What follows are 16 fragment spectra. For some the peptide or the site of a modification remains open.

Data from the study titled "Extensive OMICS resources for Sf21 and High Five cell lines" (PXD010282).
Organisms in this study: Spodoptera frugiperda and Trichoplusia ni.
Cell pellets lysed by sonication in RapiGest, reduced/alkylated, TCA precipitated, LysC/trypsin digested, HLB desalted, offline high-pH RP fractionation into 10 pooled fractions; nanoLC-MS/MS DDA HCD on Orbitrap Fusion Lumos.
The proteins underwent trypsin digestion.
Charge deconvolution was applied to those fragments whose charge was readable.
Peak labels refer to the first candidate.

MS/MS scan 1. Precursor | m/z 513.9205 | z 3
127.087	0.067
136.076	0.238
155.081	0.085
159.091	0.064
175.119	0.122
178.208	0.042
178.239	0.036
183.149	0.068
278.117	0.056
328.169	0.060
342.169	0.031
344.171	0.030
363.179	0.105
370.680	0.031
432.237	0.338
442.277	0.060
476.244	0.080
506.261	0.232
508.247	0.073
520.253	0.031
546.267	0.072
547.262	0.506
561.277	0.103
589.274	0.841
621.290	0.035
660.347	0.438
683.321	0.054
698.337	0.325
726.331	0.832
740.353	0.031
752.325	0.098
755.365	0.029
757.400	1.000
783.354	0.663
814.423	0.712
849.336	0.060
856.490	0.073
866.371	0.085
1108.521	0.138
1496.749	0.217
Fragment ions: y1 (175.12); y3 (432.24); y4 (547.26); y5 (660.35); y6 (757.40); y7 (814.42); y8++ (476.24); b2 (363.18); b4 (589.27); b5 (726.33); b6 (783.35); b9 (1108.52); b11++ (683.32); y2-NH3 (344.17); a4 (561.28); a5 (698.34); precursor-NH3+++ (508.25); internal GP-CO (127.09); internal GP (155.08); Imm-Y (136.08); Imm-W (159.09)
Sequence: (carb)-YRPEHGPLDAWR
Chance of being right: 0.90
Mass error: +1.2 ppm | Neutral mass: 1538.740 Da

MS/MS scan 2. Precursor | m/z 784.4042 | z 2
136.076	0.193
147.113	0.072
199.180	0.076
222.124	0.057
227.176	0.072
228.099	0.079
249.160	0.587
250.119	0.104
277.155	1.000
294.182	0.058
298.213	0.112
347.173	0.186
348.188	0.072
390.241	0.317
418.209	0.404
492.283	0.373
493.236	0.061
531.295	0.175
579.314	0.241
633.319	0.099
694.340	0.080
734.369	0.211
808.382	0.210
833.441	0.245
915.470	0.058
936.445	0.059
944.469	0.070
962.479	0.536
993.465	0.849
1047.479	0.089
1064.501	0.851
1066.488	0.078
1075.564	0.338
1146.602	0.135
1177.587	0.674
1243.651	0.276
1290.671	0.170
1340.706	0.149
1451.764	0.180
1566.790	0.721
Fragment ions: y1 (147.11); y2 (294.18); y4 (492.28); y5 (579.31); y6 (694.34); y7 (808.38); y8 (936.45); y9 (993.47); y10 (1064.50); y11 (1177.59); y12 (1290.67); b2 (277.16); b3 (390.24); y10-NH3 (1047.48); a2 (249.16); internal IL-CO (199.18); internal IL (227.18); internal ILA (298.21); Imm-Y (136.08)
Sequence: LYILAGQNDSPTFK at M+1
Chance of being right: 0.90
Source protein: Kynurenine formamidase isoform X1 (LOC113492551, A0A7E5VC34) | Neutral mass: 1566.794 Da (M+1 peak)

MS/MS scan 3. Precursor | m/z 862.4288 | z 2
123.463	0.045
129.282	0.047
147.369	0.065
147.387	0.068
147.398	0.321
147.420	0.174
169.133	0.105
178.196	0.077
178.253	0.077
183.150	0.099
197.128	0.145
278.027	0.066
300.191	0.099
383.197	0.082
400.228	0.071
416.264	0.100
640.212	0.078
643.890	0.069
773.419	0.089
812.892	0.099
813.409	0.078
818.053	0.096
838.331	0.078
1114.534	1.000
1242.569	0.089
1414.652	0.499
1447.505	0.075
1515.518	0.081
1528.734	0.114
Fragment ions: y3 (416.26); y6 (773.42); y9 (1114.53); y12 (1414.65); y14++ (812.89); b2 (197.13); a2 (169.13)
Sequence: VPIGDQPEDIEN(deam)QIR
Chance of being right: 0.85
Mass error: +0.3 ppm | Neutral mass: 1722.843 Da

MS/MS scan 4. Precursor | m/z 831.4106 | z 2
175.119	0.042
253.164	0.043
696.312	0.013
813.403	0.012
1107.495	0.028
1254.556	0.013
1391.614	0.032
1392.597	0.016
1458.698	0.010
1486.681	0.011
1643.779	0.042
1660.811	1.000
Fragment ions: y1 (175.12); y9 (1107.50); y10 (1254.56); y11 (1391.61); y11++ (696.31); b12 (1486.68); b2-NH3 (253.16); a12 (1458.70)
Sequence: LRHFEELEATMER at M+1
Chance of being right: 0.90
Neutral mass: 1660.807 Da (M+1 peak)

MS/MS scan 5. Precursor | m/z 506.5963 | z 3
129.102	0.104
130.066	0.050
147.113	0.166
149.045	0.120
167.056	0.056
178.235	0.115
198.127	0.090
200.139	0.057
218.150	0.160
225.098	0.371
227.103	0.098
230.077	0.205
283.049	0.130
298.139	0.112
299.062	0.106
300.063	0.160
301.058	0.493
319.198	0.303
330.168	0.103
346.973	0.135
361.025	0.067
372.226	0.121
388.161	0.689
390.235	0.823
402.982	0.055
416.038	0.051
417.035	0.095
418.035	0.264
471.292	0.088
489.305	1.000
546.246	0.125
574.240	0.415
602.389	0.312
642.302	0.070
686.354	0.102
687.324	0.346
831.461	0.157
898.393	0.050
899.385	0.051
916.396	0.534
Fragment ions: y1 (147.11); y2 (218.15); y3 (319.20); y4 (390.24); y5 (489.31); y6 (602.39); y8 (831.46); b2 (225.10); b3 (388.16); b4 (574.24); b5 (687.32); b7 (916.40); y1-H2O (129.10); y2-H2O (200.14); y4-H2O (372.23); y5-H2O (471.29); b7-H2O (898.39); b11-NH3++ (642.30); a4 (546.25); internal NN(deam) (230.08)
Sequence: SHYWLNN(deam)IVATAK
Chance of being right: 0.70
Next best: SHYWLN(deam)NIVATAK (0.30)
Localization is not certain.
Source protein: Bleomycin hydrolase (LOC113502864, A0A7E5WI75) | Neutral mass: 1516.767 Da

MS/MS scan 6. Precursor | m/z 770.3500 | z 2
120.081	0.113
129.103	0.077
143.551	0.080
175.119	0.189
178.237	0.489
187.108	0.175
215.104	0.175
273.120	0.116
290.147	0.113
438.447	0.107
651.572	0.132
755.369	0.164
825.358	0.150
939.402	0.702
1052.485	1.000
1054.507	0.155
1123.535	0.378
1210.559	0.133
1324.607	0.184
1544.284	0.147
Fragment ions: y1 (175.12); y2 (290.15); y6 (825.36); y7 (939.40); y8 (1052.49); y9 (1123.54); y10 (1210.56); y11 (1324.61); b2 (215.10); y2-NH3 (273.12); a2 (187.11); Imm-F (120.08)
Sequence: DVNSALNC(cam)FVEDR at M+1
Chance of being right: 0.99
Source protein: Fatty-acid amide hydrolase 2-B (LOC113492604, A0A7E5VCC2) | Neutral mass: 1538.685 Da (M+1 peak)

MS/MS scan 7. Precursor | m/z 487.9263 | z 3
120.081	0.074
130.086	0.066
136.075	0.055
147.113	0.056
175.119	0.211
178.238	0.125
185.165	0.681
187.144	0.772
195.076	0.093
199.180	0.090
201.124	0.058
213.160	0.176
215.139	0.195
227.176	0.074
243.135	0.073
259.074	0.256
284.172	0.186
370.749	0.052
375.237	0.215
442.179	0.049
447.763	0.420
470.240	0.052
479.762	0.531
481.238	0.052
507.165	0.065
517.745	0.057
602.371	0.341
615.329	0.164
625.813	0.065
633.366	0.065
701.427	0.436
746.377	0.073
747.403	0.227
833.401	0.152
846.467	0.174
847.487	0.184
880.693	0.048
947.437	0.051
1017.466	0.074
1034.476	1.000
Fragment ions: y1 (147.11); y2 (284.17); y5 (615.33); y6 (746.38); y7 (833.40); y8 (947.44); y9 (1034.48); y9++ (517.75); b2 (213.16); y1-NH3 (130.09); a2 (185.17)
Sequence: LVTISNSMMSLHK at M+1
Chance of being right: 0.99
Neutral mass: 1460.757 Da (M+1 peak)

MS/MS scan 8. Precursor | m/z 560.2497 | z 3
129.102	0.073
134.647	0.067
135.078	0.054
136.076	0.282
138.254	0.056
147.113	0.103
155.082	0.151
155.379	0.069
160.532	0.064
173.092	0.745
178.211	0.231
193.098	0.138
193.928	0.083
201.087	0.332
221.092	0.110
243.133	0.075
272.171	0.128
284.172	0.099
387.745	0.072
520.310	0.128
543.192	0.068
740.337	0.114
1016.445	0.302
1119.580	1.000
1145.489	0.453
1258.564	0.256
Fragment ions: y1 (147.11); y2 (284.17); y8 (1016.45); y9 (1145.49); y10 (1258.56); b2 (201.09); y1-H2O (129.10); a2 (173.09); internal GY-CO (193.10); internal GY (221.09); internal LE (243.13); Imm-Y (136.08)
Sequence: AEGYLEN(deam)DYTTHHK
Chance of being right: 0.85
Mass error: +0.1 ppm | Neutral mass: 1677.727 Da

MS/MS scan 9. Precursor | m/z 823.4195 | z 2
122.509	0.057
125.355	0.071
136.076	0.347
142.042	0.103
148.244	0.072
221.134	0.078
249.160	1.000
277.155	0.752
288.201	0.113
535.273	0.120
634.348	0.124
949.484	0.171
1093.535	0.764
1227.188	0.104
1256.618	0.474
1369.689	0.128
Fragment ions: y5 (535.27); y6 (634.35); y9 (949.48); y11 (1093.54); y12 (1256.62); y13 (1369.69); b2 (277.16); a2 (249.16); Imm-Y (136.08)
Sequence: YILYGSSN(deam)IVTGETK
Chance of being right: 0.85
Mass error: -0.1 ppm | Neutral mass: 1644.824 Da

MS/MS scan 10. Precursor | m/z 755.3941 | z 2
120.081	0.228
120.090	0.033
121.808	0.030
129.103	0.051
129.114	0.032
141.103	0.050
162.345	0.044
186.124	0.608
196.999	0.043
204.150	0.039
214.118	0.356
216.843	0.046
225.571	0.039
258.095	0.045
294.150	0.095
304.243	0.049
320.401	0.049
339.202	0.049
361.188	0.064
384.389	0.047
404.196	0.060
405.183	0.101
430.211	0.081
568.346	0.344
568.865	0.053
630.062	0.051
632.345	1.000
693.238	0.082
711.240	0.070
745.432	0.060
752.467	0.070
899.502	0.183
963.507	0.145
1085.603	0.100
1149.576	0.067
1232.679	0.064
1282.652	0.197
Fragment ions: y2 (294.15); y5 (632.35); y6 (745.43); y8 (963.51); b2 (214.12); b3 (361.19); y1-H2O (129.10); y3-H2O (404.20); y3-NH3 (405.18); y5-CH4SO (568.35); y8-CH4SO (899.50); y10-CH4SO (1085.60); y11-CH4SO (1232.68); b4-H2O (430.21); a2 (186.12); internal PLQ (339.20); Imm-F (120.08)
Sequence: NVFSVMSLPLQM(ox)K
Chance of being right: 0.99
Mass error: +0.4 ppm | Neutral mass: 1508.774 Da

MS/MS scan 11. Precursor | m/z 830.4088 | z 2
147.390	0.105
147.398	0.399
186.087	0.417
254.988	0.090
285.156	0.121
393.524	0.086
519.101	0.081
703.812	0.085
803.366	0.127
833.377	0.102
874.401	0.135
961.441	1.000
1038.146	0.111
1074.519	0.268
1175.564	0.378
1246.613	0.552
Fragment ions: y7 (803.37); y8 (874.40); y9 (961.44); y10 (1074.52); y11 (1175.56); y12 (1246.61); b2 (186.09); b3 (285.16)
Sequence: ANVQATLSAANEQADR at M+1
Chance of being right: 0.99
Source protein: Laminin subunit alpha-1-like (LOC113501373, A0A7E5WDP4) | Neutral mass: 1658.803 Da (M+1 peak)

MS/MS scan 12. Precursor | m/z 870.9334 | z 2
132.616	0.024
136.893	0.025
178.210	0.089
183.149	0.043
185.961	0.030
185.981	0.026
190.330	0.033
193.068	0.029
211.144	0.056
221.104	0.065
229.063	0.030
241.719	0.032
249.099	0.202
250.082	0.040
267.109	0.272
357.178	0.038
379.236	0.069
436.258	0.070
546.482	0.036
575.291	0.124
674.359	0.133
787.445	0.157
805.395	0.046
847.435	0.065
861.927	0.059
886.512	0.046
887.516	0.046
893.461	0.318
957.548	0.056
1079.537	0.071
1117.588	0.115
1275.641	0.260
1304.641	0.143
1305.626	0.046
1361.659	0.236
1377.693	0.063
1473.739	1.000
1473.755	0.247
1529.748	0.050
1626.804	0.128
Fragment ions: y5 (575.29); y6 (674.36); y7 (787.45); y8 (886.51); y9 (957.55); y10 (1117.59); y12 (1275.64); y14 (1473.76); b2 (267.11); b2-H2O (249.10); b13-H2O (1305.63); precursor-NH3++ (861.93); internal PTGT (357.18); y8 isotope (887.52)
Sequence: EHPTGTC(cam)AVLVTGQNR at M+1
Chance of being right: 0.99
Source protein: Adenosine kinase (LOC113503681, A0A7E5WMF2) | Neutral mass: 1739.852 Da (M+1 peak)

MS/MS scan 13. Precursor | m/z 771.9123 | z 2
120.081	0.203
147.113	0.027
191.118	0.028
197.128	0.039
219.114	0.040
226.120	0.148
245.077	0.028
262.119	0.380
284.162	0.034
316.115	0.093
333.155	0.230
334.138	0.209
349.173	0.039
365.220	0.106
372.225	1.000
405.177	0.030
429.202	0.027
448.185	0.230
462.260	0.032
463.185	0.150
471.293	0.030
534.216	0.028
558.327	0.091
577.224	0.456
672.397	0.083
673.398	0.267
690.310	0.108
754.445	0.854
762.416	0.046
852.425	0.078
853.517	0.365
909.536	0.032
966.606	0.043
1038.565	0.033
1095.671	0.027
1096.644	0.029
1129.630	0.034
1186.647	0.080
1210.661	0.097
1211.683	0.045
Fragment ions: y1 (147.11); y3 (372.23); y4 (471.29); y5 (558.33); y7 (754.45); y8 (853.52); y9 (966.61); y11 (1210.66); b2 (262.12); b3 (333.16); b4 (448.19); b5 (577.22); b6 (690.31); internal FA-CO (191.12); internal VP (197.13); internal FA (219.11); internal PQ (226.12); internal DE (245.08); internal PVS (284.16); internal ADE (316.12); internal FAD (334.14); internal ADEI (429.20); internal FADE (463.19); Imm-F (120.08)
Sequence: (carb)-AFADEIVPVSVPQK
Chance of being right: 0.90
Mass error: +0.7 ppm | Source protein: acetyl-CoA C-acetyltransferase (LOC113498020, A0A7E5VZE2) | Neutral mass: 1541.810 Da

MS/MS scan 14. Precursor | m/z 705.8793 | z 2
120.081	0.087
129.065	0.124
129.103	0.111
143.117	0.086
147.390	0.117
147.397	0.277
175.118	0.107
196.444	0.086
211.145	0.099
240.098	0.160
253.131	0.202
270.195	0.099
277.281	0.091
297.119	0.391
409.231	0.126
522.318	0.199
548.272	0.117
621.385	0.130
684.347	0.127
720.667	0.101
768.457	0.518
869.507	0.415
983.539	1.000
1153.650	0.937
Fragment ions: y2 (253.13); y3 (409.23); y4 (522.32); y5 (621.39); y6 (768.46); y7 (869.51); y8 (983.54); y10 (1153.65); b2-H2O (240.10); b3-H2O (297.12); internal LR (270.20); Imm-F (120.08)
Sequence: EQGLNTFVLRPH
Chance of being right: 0.99
Mass error: +1.8 ppm | Neutral mass: 1409.744 Da

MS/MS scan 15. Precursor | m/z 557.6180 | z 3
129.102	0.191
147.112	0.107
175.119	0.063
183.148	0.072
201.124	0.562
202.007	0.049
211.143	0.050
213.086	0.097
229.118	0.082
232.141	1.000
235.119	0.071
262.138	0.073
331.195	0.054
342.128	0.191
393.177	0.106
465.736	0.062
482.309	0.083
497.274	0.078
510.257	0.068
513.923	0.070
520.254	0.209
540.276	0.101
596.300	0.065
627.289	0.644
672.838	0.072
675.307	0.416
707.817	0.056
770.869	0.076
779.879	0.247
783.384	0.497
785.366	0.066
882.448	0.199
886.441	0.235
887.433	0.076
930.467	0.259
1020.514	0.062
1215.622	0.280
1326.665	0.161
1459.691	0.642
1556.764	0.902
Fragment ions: y1 (147.11); y2 (262.14); y3 (393.18); y5 (627.29); y7 (783.38); y8 (882.45); y9++ (510.26); y11 (1215.62); y12++ (672.84); y13 (1459.69); y14 (1556.76); b2 (211.14); y1-H2O (129.10); y12-H2O (1326.67); a2 (183.15); internal PD (213.09); internal PH (235.12); internal PDE (342.13); internal PDEPVH (675.31)
Sequence: IPDEPVHVGVPHMDK at M+1
Chance of being right: 0.99
Neutral mass: 1669.832 Da (M+1 peak)

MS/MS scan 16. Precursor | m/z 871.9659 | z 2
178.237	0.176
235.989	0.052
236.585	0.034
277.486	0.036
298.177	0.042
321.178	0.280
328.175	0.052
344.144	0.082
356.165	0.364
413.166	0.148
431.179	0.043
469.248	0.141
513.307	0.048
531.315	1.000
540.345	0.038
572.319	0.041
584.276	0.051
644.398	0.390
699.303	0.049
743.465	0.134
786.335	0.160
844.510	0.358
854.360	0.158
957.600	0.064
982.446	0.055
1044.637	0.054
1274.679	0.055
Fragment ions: y3 (321.18); y5 (531.32); y6 (644.40); y7 (743.47); y8 (844.51); y9 (957.60); y10 (1044.64); y12 (1274.68); b3 (356.17); b4 (469.25); b5 (584.28); b6 (699.30); b7 (786.34); y5-H2O (513.31); b9-H2O (982.45); internal PIS (298.18); internal LDD (344.14); internal LDDS (431.18)
Sequence: C(pyrocam)LVLDDSLTVLPISSK
Chance of being right: 0.70
Neutral mass: 1741.917 Da